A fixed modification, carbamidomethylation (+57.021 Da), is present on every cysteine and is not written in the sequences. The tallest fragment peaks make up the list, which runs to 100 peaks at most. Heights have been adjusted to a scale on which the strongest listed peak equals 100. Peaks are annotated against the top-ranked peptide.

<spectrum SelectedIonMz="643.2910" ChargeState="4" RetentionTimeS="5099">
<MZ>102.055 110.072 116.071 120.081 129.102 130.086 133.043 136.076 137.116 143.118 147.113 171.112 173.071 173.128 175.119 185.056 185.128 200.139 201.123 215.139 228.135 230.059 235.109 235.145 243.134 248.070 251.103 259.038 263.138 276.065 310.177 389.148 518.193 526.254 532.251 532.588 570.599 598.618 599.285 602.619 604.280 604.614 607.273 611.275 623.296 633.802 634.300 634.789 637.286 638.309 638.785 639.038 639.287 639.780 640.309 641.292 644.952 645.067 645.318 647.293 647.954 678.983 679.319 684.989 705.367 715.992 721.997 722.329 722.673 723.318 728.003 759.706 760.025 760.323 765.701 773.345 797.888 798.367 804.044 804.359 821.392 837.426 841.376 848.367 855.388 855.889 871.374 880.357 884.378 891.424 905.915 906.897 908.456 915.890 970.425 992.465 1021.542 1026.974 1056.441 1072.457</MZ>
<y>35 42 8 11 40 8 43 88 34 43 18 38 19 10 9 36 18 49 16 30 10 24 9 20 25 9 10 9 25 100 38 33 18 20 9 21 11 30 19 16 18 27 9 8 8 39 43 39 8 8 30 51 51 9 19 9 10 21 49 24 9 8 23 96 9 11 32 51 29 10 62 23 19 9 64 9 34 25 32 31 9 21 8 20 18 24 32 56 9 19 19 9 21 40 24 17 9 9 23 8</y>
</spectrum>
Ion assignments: 102.06 = immonium E, 110.07 = immonium H, 129.10 = y1-H2O, 130.09 = y1-NH3, 133.04 = a1, 147.11 = y1, 248.07 = a2, 276.07 = b2, 389.15 = b3, 518.19 = b4, 532.25 = y13+++, 570.60 = y14+++, 604.28 = y15+++, 604.61 = y15+++ iso1, 633.80 = y10++, 634.30 = y10++ iso1, 638.79 = precursor-H2O++++, 639.04 = precursor-NH3++++, 639.29 = precursor-NH3++++ iso1, 647.29 = y16+++, 684.99 = y17+++, 705.37 = y5, 728.00 = y18+++, 760.32 = b6, 765.70 = y19+++, 797.89 = y13++, 804.04 = y20+++, 855.39 = y14++, 855.89 = y14++ iso1, 891.42 = y7, 905.92 = y15++, 970.43 = y16++, 992.47 = y8, 1026.97 = y17++
ID: CDLELETN[Deamidated]GRDHHTADLCREK
Match confidence: 99%
Modifications: deamidation on N8 | Precursor mass error: +2.5 ppm | Matched intensity: 43% | Cleavages seen: 13 of 20 | Protein match: Protein-glutamine gamma-glutamyltransferase 2 (TGM2, P21980) | Neutral mass: 2569.135 Da

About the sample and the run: Biological source: Homo sapiens. The study characterizes the proteome of organ-confined prostate tumors and adjacent non-malignant prostate tissue from formalin-fixed paraffin-embedded radical prostatectomy specimens. Each sample was spiked with a Super-SILAC reference and fractionated before LC-MS/MS; this part holds a subset of the tumor and non-malignant samples. Sample details: material: prostate tissue (FFPE radical prostatectomy); extract: whole cell protein extract, SAX fractionated; method: Super-SILAC spike-in reference, Q Exactive. Protein cleavage by trypsin. Precursor fragmentation: HCD.